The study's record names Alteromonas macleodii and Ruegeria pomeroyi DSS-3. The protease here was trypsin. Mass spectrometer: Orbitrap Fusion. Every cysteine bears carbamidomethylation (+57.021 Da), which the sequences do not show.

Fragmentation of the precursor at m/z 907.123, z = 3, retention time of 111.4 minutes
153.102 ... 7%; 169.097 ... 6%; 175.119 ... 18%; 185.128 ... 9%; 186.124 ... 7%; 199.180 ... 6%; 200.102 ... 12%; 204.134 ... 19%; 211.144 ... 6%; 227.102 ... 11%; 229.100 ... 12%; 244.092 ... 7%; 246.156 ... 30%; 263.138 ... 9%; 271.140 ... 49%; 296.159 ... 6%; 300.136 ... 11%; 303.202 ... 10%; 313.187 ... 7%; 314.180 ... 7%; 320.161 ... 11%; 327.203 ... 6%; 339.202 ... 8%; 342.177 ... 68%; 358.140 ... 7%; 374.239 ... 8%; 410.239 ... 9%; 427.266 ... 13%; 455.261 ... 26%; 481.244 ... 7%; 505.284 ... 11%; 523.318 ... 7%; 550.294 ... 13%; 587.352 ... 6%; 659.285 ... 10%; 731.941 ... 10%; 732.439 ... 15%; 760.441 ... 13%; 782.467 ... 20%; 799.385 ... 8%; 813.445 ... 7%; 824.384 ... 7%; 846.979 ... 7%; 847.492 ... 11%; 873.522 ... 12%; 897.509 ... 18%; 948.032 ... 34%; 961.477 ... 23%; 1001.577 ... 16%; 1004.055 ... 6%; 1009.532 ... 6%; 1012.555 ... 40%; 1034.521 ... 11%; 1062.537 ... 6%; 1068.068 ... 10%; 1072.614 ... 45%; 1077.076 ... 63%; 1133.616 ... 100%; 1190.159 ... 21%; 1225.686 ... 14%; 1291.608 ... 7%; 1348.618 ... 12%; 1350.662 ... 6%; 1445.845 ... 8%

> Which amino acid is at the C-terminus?
Lysine (K)

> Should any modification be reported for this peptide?
No, nothing to report.

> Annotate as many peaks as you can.
  185.128 b2
  186.124 y2-H2O
  204.134 y2
  300.136 internal APM
  303.202 y3
  313.187 internal IQA
  358.140 internal PEM
  374.239 y4
  410.239 internal IQAP
  481.244 y9++
  505.284 y5
  550.294 b5
  659.285 internal PEMVMA
  732.439 a7
  760.441 b7
  824.384 y17++
  873.522 b8
  961.477 y9
  1001.577 b9
  1062.537 y10
  1072.614 b10
  1291.608 y13
  1348.618 y14

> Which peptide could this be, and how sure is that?
#1 LALDHPIIQAPMAGGGDTPEMVMAVGK (0.99)
Likely co-fragmented peptide: AAQAILEETTETPILIGRPEVIEAR, charge 3, m/z 907.50; its peaks: y1 175.119, y2 246.156, b3 271.140, b4 342.177, b5 455.261, y5 587.352, y7 813.445